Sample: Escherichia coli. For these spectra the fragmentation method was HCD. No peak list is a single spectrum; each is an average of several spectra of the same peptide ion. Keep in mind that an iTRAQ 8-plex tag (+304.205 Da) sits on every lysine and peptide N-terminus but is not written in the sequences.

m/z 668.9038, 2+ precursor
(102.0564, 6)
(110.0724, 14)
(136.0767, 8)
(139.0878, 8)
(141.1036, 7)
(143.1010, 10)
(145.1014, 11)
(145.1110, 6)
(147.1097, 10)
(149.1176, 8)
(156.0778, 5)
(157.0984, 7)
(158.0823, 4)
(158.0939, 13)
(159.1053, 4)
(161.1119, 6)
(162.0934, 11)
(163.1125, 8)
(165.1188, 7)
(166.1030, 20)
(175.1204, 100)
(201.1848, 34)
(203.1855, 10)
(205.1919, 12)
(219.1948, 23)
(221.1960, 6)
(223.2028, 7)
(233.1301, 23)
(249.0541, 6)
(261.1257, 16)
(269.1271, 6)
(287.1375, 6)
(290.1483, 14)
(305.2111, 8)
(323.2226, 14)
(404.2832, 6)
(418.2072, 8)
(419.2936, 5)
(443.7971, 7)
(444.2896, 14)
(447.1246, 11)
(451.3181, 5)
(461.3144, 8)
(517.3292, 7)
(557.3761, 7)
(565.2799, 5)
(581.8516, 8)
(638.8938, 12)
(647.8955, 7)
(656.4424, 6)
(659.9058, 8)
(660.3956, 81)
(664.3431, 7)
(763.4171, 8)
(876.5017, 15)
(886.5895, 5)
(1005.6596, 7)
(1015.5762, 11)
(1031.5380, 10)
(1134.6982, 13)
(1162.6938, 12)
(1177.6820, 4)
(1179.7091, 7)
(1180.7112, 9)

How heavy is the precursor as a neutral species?
A neutral mass of 1335.793 Da follows from (m/z − 1.00728) × 2.

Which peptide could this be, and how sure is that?
RLVVGGFER - 99%

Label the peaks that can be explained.
102.0564 -> imm E, 158.0939 -> y1-NH3, 175.1204 -> y1, 287.1375 -> y2-NH3, 305.2111 -> whole tag, 443.7971 -> b6^2, 461.3144 -> b1, 517.3292 -> b7^2, 557.3761 -> b2-NH3, 565.2799 -> y5, 581.8516 -> b8^2, 656.4424 -> b3-NH3, 659.9058 -> precursor-H2O^2, 660.3956 -> precursor-NH3^2, 664.3431 -> y6, 763.4171 -> y7, 876.5017 -> y8, 886.5895 -> b6, 1134.6982 -> a8, 1162.6938 -> b8

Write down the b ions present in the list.
b1, b6, b7 and b8.

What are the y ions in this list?
y1, y5, y6, y7 and y8.

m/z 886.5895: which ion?
The ion observed at m/z 886.5895 is b6. It represents the first 6 residues (RLVVGG), charge 1+.